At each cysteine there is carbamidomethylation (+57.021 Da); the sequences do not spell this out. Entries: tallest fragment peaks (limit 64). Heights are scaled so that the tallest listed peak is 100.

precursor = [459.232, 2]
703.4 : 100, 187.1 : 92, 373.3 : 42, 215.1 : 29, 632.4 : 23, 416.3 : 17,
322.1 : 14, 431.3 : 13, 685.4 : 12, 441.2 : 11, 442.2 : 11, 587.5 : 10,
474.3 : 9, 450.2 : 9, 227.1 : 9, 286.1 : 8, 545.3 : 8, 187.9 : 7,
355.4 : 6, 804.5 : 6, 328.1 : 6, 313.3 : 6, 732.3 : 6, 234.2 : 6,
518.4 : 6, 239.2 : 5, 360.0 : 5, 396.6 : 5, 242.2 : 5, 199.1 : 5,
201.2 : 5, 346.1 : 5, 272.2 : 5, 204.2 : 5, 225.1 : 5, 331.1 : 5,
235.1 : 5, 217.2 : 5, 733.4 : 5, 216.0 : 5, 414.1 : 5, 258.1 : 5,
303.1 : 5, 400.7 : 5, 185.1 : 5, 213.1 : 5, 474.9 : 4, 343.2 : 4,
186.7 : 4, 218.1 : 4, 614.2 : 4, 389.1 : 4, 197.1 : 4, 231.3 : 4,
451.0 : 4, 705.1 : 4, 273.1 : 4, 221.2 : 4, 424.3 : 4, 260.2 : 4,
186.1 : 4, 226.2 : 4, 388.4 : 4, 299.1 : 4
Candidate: DVASATPEK
Assignment confidence: confident
PTMs: none
Chemical formula: C38H64N10O16
Intensity explained: 54%
Bonds covered: 4 of 8
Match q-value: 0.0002
Organism: Mus musculus
Measured neutral mass: 916.449 Da
Ion assignments:
703.4 → y7
187.1 → a2
373.3 → y3
215.1 → b2
632.4 → y6
416.3 → a5
685.4 → y7-H2O
474.3 → y4
450.2 → prec-H2O++
286.1 → b3
197.1 → b2-H2O

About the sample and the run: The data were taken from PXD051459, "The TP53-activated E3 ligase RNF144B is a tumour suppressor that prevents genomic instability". Sample from Mus musculus. Sample details: material: oncogene-expressing (E1A, HRas G12V) mouse embryonic fibroblasts; genotype: control shRNA (Renilla); medium: DMEM with 10% FBS. The protease used was trypsin. MS/MS on Orbitrap Eclipse, fragmentation by HCD. Fragment tolerance: 0.5 m/z.